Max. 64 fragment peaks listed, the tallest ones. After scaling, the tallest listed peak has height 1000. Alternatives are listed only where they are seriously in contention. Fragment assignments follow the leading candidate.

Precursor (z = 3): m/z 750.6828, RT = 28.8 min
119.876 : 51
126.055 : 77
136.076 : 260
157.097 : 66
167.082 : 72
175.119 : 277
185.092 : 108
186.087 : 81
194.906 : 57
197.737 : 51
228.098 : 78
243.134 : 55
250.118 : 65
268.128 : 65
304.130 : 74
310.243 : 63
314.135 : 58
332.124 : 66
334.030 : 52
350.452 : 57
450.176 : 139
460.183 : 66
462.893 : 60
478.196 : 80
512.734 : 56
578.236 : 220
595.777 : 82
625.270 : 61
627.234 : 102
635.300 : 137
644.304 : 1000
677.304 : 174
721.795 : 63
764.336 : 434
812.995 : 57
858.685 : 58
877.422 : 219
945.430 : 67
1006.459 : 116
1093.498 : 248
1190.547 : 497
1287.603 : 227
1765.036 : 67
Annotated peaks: 175.119 = y1 +R; 450.176 = y3 +C[Carbamidomethyl]D; 578.236 = y4 +Q; 677.304 = y5 +V; 764.336 = y6 +S; 877.422 = y7 +L; 1006.459 = y8 +E; 1093.498 = y9 +S; 1190.547 = y10 +P; 595.777 = y10^2; 1287.603 = y11 +P; 644.304 = y11^2; 186.087 = b2 +QG; 478.196 = b4 +YE; 635.300 = y11-H2O^2; 332.124 = b3-NH3; 460.183 = b4-H2O; 945.430 = b9-H2O; 157.097 = int SP-CO; 167.082 = int SP-H2O; 185.092 = int SP; 243.134 = int EL; 314.135 = int PSE; 136.076 = Imm-Y
Sequences that fit:
  QGYELSPSTPPSELSVQC[Carbamidomethyl]DR (0.99)
Mods: carbamidomethylation on C18 | Elemental formula: C94H148N26O36S | Calculated mass: 2249.0270 Da | Backbone bonds with an ion: 12 of 19 | Order not fixed by the main ion series: Q1-G2, Y3-E4, L5-T9, C18-D19

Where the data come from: The protease used was trypsin. Instrument | Q Exactive.